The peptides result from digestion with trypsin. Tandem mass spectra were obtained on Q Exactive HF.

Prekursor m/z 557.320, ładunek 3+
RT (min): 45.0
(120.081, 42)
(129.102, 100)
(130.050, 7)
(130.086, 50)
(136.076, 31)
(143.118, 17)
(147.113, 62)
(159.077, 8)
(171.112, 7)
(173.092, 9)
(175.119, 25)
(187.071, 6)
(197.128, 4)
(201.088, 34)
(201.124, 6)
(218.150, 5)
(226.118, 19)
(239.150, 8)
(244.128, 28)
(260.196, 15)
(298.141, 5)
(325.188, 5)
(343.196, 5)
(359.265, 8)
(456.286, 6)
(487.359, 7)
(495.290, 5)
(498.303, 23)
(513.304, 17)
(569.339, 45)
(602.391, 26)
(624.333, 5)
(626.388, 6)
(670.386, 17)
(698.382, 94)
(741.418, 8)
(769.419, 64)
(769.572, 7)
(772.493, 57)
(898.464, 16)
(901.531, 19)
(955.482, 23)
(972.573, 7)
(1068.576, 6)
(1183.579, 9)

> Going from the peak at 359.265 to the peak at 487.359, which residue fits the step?
For a gap of 128.094, the match is lysine (K), with residue mass 128.095.

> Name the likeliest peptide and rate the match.
1) VRLEAEAEGLDKVIK, firm

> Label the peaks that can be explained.
147.113 = y1, 260.196 = y2, 359.265 = y3, 487.359 = y4, 602.391 = y5, 772.493 = y7, 901.531 = y8, 972.573 = y9, 498.303 = b4, 569.339 = b5, 698.382 = b6, 769.419 = b7, 898.464 = b8, 955.482 = b9, 1068.576 = b10, 1183.579 = b11, 129.102 = y1-H2O, 130.086 = y1-NH3, 239.150 = b2-NH3, 120.081 = b2-NH3++, 670.386 = a6, 143.118 = int(GL-CO), 159.077 = int(EG-CO), 171.112 = int(GL), 173.092 = int(EA-CO), 187.071 = int(EG), 201.088 = int(EA), 244.128 = int(DK), 343.196 = int(DKV)

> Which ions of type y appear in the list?
y1, y2, y3, y4, y5, y7, y8 and y9.

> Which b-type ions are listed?
b4, b5, b6, b7, b8, b9, b10 and b11.

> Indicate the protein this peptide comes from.
3-isopropylmalate dehydratase large subunit (leuC, A0ACD4B1P6, Microbacterium maritypicum), residues 394 to 408.